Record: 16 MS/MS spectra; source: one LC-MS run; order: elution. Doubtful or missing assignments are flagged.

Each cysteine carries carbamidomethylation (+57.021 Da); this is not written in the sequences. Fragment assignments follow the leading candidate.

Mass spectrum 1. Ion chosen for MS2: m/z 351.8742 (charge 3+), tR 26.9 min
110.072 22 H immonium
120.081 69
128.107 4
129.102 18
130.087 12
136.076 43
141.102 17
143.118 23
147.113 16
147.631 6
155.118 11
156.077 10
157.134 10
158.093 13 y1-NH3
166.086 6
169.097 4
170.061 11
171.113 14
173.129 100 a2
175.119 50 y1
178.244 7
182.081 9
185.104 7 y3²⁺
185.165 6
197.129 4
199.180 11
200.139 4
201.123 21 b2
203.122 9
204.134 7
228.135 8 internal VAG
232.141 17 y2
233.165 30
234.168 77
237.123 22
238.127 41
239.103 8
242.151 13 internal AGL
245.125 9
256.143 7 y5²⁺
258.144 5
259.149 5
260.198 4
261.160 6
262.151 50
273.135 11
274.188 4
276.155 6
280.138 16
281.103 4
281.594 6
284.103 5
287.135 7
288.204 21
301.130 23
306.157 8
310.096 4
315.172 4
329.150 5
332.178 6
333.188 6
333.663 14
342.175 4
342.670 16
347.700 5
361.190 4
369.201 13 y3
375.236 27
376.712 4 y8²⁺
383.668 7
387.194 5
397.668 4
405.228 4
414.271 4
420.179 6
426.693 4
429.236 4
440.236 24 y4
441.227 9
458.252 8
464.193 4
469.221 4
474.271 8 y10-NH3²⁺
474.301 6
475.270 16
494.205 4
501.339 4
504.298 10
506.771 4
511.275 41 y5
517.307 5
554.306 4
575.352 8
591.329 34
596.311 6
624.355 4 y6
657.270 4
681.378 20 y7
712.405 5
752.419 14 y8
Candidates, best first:
1. SLVAGLAAHGR as its M+2 isotope (confidence 99%)
Bond coverage: 9 of 10; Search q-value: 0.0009; Observed mass: 1052.601 Da (M+2 peak)

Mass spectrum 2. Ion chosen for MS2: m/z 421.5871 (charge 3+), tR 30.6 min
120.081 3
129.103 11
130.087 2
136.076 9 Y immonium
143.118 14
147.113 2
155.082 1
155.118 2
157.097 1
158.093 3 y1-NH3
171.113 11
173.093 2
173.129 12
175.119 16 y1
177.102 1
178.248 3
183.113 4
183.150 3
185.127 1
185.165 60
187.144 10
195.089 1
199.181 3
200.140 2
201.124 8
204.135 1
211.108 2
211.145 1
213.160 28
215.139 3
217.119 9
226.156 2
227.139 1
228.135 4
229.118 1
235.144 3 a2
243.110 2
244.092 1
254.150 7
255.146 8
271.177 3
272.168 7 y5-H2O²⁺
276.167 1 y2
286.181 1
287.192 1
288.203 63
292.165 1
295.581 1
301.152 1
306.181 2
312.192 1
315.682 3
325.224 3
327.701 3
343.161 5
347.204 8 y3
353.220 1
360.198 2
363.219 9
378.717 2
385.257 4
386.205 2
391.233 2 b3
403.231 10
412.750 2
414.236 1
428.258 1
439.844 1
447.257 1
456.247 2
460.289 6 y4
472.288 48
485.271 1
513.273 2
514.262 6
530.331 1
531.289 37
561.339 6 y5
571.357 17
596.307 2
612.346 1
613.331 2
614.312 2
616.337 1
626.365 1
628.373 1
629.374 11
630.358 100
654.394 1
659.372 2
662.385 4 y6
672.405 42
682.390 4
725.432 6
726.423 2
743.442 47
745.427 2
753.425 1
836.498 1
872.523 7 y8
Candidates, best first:
1. VYKPITTLATR (confidence 85%)
Precursor mass error: +0.0 ppm; Bond coverage: 7 of 10; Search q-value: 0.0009; Observed mass: 1261.739 Da

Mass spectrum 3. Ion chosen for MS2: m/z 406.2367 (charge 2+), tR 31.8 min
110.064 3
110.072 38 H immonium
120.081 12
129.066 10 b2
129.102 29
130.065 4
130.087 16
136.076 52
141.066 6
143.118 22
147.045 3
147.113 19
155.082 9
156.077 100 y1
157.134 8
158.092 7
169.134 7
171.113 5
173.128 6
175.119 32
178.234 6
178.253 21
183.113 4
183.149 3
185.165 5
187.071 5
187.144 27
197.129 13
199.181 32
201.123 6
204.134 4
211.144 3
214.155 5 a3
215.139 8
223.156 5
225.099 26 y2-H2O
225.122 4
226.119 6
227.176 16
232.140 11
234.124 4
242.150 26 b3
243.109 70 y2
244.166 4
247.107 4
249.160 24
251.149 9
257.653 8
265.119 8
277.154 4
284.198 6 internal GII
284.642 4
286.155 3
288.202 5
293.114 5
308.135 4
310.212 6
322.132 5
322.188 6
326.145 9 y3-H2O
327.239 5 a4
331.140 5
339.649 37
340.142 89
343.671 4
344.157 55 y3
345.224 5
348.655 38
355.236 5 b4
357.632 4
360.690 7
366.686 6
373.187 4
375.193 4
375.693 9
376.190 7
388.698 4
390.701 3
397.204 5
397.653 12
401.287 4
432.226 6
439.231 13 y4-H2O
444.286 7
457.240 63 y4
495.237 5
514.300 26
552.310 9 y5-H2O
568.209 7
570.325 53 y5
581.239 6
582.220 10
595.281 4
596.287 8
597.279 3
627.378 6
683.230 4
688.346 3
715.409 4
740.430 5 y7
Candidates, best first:
1. AGIILTSH (confidence 99%)
Precursor mass error: -1.4 ppm; Bond coverage: 7 of 7; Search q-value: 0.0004; Observed mass: 810.459 Da

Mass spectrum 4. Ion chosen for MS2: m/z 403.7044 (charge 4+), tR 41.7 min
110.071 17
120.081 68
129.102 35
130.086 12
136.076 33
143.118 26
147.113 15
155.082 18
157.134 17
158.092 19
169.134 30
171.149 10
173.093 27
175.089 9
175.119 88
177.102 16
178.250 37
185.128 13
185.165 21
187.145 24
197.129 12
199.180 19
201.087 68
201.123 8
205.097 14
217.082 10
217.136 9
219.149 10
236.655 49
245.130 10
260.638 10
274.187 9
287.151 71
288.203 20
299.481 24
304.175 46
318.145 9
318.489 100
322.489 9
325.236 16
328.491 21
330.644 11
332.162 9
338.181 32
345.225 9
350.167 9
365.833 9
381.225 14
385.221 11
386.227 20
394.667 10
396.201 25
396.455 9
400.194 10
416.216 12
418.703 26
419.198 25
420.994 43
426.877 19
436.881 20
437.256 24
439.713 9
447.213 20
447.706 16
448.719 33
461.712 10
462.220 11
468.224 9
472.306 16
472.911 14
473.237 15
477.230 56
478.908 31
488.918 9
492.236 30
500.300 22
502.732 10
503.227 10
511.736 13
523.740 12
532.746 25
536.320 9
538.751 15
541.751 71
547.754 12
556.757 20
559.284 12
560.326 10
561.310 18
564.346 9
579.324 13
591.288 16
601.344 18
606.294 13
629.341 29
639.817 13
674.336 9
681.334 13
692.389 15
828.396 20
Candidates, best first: unidentified
Observed mass: 1610.788 Da

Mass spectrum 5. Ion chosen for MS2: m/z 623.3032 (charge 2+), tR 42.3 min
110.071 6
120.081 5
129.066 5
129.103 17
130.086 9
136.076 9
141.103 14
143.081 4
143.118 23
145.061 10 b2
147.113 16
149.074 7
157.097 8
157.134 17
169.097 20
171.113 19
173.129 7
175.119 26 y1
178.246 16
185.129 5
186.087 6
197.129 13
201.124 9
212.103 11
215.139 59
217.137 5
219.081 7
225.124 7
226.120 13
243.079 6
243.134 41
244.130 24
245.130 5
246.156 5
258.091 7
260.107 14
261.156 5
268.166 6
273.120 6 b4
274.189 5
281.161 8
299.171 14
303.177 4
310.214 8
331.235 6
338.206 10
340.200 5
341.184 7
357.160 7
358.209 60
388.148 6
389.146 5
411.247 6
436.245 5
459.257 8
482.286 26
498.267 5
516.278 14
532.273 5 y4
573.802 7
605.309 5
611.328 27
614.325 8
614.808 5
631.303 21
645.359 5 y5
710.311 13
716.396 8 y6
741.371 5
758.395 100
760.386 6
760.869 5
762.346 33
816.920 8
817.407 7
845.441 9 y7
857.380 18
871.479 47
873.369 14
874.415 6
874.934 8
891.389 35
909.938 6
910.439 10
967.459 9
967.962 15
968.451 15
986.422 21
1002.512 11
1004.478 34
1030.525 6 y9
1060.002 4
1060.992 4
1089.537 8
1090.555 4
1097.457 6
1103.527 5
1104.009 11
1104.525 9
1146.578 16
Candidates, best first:
1. SGAGQEAIDELR (confidence 90%)
Precursor mass error: -6.3 ppm; Bond coverage: 8 of 11; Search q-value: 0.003; Observed mass: 1244.592 Da

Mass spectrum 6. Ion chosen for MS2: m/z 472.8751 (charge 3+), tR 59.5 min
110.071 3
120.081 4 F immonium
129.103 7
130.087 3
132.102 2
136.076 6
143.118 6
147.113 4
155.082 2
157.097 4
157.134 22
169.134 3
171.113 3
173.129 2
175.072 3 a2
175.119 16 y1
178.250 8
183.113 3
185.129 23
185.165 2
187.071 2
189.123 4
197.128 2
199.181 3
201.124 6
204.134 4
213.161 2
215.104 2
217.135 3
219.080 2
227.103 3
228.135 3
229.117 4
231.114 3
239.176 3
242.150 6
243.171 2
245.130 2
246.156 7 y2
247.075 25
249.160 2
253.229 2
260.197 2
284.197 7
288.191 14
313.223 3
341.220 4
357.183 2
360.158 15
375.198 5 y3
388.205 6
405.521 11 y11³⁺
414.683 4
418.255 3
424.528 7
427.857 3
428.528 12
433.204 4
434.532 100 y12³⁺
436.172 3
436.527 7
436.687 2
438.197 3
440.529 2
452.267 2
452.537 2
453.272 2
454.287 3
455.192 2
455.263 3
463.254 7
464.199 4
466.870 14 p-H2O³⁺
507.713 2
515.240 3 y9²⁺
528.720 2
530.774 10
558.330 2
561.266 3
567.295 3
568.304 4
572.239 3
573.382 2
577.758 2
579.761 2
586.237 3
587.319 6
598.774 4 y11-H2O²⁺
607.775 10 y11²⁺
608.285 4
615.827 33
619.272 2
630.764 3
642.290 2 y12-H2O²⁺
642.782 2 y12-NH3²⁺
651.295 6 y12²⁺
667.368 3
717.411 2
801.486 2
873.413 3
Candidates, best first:
1. DSGQIFAVGEEAR plus a calcium ion in place of two protons (+37.947 Da), site not determined (confidence 25%)
Observed mass: 1415.603 Da

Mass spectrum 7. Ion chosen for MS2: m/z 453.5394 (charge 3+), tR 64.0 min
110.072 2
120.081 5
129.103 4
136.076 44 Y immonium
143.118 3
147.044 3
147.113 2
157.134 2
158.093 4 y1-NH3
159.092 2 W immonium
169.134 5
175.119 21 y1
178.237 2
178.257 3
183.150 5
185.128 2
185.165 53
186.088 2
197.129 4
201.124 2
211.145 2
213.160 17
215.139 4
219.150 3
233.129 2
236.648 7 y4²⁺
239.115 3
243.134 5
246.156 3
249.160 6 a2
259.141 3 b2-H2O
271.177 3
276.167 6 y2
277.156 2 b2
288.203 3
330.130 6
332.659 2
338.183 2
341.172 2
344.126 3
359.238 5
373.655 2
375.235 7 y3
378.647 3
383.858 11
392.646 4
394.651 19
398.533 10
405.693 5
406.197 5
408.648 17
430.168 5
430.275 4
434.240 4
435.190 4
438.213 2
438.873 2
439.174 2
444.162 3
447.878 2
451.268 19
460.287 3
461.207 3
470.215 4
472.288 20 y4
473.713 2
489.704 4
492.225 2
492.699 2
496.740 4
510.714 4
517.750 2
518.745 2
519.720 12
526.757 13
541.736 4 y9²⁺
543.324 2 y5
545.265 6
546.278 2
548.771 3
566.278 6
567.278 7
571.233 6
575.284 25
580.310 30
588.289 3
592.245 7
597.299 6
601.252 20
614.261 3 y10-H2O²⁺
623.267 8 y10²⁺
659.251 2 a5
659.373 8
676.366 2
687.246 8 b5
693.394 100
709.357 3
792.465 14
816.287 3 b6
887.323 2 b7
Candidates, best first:
1. LYGWEEAPVTR, carrying a calcium ion in place of two protons (+37.947 Da) at an undetermined site (confidence 90%)
Observed mass: 1357.596 Da

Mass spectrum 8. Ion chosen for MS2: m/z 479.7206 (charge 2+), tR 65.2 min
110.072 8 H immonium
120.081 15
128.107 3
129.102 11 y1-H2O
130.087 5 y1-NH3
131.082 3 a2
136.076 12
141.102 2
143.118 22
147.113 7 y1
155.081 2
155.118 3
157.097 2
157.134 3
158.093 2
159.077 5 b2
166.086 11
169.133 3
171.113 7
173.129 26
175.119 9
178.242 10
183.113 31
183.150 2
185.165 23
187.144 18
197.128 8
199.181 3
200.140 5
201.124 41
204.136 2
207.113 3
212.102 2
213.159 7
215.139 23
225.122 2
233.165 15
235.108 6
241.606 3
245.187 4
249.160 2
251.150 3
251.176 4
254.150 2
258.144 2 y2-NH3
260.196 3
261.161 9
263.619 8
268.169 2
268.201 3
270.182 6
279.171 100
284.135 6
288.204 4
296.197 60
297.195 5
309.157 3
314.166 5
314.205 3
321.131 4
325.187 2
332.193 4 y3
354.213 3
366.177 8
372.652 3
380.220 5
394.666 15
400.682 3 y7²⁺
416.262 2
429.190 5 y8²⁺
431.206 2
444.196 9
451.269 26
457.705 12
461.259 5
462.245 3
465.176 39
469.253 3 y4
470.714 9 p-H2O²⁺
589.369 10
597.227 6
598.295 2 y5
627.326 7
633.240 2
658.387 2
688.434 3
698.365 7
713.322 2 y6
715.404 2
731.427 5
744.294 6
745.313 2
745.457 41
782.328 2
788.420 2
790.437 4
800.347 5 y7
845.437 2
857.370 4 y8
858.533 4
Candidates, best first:
1. TGSDEHGQK (confidence 85%)
Precursor mass error: +11.9 ppm; Bond coverage: 7 of 8; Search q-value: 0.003; Observed mass: 957.427 Da

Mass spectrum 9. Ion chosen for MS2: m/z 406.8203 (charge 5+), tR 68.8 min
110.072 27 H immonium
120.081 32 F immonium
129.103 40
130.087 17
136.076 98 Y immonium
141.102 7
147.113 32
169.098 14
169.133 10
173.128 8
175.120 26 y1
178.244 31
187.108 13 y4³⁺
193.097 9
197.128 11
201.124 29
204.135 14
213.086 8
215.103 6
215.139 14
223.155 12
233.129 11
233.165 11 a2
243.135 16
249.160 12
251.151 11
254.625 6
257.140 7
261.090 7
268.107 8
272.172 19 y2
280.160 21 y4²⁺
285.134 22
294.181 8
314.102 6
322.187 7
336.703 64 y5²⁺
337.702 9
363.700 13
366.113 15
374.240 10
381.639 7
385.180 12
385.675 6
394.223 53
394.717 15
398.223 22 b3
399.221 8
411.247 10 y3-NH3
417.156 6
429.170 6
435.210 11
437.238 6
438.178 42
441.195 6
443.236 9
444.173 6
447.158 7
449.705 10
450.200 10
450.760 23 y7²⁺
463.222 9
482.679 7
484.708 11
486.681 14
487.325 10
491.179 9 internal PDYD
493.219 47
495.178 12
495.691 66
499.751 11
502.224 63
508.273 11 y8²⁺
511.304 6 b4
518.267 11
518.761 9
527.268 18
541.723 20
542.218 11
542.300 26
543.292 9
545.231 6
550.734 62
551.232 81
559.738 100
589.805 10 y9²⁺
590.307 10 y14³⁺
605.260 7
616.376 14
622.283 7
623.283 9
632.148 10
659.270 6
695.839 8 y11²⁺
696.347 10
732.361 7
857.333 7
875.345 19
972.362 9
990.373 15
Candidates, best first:
1. LFHIKPDYDLDIMRPR as its M+1 isotope (confidence 99%)
Bond coverage: 11 of 15; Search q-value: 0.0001; Observed mass: 2029.065 Da (M+1 peak)

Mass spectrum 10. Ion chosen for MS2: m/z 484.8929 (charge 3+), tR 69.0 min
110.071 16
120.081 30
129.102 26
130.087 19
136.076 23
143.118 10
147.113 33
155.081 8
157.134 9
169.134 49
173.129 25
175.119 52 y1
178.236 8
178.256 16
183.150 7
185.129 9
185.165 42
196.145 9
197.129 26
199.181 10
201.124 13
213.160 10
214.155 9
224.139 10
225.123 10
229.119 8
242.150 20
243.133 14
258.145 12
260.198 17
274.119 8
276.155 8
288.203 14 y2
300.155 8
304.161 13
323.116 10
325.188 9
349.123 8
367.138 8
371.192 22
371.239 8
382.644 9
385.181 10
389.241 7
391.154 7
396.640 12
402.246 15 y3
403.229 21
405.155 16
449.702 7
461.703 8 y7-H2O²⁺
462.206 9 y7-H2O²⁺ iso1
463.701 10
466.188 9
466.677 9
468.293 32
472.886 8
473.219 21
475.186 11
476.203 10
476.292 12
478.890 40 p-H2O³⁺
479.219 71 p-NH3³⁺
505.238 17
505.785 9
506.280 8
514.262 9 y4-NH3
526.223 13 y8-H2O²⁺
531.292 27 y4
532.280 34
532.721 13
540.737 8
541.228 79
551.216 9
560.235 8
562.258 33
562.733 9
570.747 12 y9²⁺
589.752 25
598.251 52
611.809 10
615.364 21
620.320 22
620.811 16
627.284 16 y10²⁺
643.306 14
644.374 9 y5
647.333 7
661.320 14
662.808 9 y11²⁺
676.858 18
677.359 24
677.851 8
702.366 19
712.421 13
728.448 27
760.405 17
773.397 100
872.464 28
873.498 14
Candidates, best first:
1. QALAEEELENLR, carrying a calcium ion in place of two protons (+37.947 Da) at an undetermined site (confidence 75%)
Observed mass: 1451.657 Da

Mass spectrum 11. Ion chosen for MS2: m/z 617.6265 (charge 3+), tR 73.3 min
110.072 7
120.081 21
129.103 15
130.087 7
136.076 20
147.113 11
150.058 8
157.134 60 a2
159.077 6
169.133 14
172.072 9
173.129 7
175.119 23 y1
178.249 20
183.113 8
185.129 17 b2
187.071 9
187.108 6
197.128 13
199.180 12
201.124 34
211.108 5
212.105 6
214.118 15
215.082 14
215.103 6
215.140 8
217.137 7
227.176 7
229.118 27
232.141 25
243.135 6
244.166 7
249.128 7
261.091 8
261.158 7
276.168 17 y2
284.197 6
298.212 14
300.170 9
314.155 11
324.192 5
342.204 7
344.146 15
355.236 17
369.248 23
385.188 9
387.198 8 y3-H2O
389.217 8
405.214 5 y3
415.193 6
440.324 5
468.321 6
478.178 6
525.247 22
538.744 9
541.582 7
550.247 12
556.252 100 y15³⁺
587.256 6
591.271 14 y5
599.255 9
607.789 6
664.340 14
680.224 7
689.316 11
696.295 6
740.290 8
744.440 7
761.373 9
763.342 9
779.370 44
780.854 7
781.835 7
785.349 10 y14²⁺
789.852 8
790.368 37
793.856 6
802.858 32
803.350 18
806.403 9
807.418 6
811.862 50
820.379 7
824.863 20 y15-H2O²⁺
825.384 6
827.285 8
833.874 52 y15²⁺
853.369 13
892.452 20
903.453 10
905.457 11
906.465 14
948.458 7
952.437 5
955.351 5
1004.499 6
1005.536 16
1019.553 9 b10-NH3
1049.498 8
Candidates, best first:
1. AIPNMTVIVPADGEETR and a calcium ion in place of two protons (+37.947 Da), position not fixed by the fragments (confidence 40%)
Observed mass: 1849.858 Da

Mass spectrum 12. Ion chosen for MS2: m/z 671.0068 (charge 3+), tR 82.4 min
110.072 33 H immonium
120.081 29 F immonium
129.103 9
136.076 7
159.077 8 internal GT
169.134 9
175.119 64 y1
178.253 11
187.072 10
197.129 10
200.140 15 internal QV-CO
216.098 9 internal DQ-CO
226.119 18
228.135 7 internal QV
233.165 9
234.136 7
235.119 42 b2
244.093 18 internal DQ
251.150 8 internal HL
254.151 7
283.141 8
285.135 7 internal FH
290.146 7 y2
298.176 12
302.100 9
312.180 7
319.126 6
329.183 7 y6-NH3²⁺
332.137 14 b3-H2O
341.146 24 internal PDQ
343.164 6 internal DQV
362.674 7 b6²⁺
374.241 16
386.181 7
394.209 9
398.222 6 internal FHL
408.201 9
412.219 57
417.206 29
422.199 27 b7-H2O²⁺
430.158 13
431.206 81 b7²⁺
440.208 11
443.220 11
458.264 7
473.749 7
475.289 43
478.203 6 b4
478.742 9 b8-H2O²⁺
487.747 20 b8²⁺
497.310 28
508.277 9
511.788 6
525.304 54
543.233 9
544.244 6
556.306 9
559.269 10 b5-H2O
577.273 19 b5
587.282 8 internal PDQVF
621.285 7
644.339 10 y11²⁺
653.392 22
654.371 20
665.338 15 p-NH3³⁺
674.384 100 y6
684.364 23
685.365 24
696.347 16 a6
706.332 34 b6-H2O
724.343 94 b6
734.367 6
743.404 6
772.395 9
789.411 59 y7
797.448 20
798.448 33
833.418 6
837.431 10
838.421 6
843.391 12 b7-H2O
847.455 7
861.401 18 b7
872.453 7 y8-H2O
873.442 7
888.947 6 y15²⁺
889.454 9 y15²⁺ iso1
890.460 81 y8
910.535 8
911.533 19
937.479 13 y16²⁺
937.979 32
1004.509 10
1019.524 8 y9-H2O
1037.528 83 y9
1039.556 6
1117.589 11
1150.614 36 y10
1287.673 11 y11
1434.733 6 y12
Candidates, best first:
1. HPDQVFHLFTN[Deamidated]GTLIDR (confidence 99%)
Precursor mass error: +1.3 ppm; Bond coverage: 12 of 16; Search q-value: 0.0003; Observed mass: 2009.999 Da

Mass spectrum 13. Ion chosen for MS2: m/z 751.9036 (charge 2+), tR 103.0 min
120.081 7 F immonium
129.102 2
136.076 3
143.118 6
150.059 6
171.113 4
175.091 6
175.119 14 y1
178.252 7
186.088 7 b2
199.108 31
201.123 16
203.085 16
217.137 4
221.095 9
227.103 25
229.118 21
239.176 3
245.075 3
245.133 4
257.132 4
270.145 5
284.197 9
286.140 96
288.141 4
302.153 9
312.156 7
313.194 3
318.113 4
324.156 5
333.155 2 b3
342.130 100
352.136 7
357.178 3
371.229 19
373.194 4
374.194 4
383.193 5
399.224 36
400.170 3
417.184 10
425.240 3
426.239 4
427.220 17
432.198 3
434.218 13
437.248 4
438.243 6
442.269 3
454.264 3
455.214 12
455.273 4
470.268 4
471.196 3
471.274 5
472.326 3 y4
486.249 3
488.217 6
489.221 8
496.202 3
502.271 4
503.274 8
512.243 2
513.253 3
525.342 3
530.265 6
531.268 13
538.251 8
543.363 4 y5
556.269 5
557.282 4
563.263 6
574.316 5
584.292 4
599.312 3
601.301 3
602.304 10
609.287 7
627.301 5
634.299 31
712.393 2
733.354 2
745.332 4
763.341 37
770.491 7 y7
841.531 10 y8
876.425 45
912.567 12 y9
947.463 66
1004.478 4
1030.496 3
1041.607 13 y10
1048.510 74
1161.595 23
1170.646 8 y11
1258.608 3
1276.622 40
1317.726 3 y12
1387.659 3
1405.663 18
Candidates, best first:
1. ANFEEAANLAALLR (confidence 90%)
Precursor mass error: +2.5 ppm; Bond coverage: 9 of 13; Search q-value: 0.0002; Observed mass: 1501.793 Da

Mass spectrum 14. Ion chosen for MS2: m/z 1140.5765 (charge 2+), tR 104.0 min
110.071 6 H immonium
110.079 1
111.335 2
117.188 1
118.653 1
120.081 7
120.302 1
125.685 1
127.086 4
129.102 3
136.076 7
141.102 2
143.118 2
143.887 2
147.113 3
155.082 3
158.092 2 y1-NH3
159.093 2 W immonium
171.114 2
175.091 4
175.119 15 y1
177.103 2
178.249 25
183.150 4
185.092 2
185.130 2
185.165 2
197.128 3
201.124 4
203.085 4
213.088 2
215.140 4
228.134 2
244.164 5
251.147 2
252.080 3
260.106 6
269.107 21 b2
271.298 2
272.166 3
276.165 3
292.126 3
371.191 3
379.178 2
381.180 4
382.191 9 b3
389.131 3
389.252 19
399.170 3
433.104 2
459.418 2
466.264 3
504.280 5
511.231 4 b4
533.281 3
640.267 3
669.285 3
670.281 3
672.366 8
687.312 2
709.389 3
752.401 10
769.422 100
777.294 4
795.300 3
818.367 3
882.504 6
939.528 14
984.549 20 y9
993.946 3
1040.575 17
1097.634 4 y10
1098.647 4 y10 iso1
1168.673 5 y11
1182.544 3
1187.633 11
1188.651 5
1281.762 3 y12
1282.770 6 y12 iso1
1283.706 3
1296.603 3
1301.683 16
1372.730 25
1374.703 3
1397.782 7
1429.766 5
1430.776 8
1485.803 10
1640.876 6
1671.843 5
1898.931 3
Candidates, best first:
1. MHLEEGWDLAIPLEQVATAR as its M+1 isotope (confidence 90%)
Bond coverage: 8 of 19; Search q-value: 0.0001; Observed mass: 2279.138 Da (M+1 peak)

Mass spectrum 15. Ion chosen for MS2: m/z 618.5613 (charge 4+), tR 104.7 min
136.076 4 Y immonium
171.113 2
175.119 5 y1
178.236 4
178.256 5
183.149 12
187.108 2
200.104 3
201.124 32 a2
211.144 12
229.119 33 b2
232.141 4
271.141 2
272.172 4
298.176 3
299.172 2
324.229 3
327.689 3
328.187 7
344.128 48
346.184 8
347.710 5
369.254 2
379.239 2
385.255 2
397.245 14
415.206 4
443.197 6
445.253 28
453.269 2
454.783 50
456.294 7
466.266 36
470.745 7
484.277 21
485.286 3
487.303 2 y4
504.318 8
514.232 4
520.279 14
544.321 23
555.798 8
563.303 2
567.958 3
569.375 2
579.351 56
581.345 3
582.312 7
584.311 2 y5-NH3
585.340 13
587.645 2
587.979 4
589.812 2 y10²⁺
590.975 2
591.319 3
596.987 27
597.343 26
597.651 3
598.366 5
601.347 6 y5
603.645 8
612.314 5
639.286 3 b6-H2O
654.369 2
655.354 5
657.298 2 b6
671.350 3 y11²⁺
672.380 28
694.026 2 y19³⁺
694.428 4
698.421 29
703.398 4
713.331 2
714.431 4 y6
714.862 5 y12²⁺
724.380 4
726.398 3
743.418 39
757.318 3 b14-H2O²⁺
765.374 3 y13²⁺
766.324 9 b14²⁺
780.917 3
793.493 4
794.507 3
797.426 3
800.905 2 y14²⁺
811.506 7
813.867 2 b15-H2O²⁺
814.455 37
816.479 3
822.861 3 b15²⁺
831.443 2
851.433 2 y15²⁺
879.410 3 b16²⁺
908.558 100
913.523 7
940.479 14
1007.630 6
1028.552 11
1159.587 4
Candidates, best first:
1. EVYHGAITATSYAEILLNQAIR with a calcium ion in place of two protons (+37.947 Da); the site is not settled (confidence 40%)
Observed mass: 2470.216 Da

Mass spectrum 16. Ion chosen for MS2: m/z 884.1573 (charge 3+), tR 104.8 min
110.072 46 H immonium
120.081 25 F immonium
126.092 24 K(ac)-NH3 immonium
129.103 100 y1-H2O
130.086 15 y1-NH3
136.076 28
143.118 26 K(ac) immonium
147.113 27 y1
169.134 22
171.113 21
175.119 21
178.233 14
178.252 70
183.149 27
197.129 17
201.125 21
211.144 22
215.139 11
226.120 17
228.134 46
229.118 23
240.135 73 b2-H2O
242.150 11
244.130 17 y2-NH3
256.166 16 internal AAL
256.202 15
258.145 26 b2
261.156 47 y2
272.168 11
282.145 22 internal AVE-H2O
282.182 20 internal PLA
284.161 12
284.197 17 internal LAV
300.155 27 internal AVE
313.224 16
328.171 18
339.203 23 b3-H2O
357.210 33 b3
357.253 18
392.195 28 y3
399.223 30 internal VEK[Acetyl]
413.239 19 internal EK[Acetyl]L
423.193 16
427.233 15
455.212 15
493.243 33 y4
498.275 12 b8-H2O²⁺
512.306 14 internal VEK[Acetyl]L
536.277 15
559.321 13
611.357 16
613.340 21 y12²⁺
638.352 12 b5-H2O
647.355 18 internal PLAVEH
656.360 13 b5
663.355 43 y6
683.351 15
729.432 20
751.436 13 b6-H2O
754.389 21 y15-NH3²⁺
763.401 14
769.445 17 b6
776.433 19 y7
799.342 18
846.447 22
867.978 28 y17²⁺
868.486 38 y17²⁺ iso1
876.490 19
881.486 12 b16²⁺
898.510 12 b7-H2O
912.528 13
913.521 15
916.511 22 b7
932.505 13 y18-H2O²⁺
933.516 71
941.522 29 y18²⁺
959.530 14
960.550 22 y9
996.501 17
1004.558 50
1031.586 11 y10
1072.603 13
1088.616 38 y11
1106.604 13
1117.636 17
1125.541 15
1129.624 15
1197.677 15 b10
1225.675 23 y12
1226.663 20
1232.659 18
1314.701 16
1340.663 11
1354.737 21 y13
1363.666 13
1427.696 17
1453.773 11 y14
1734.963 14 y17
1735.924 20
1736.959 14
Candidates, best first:
1. EKVEK[Acetyl]LFPLAVEHGAALIGLTMNK (confidence 85%)
2. EK[Acetyl]VEKLFPLAVEHGAALIGLTMNK (confidence 5%)
Precursor mass error: -2.4 ppm; Bond coverage: 18 of 23; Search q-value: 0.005; Observed mass: 2649.450 Da

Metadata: The sample is from Moorella thermoacetica ATCC 39073. The enzyme used for digestion was trypsin. Which instrument and fragmentation? Orbitrap Fusion Lumos and HCD.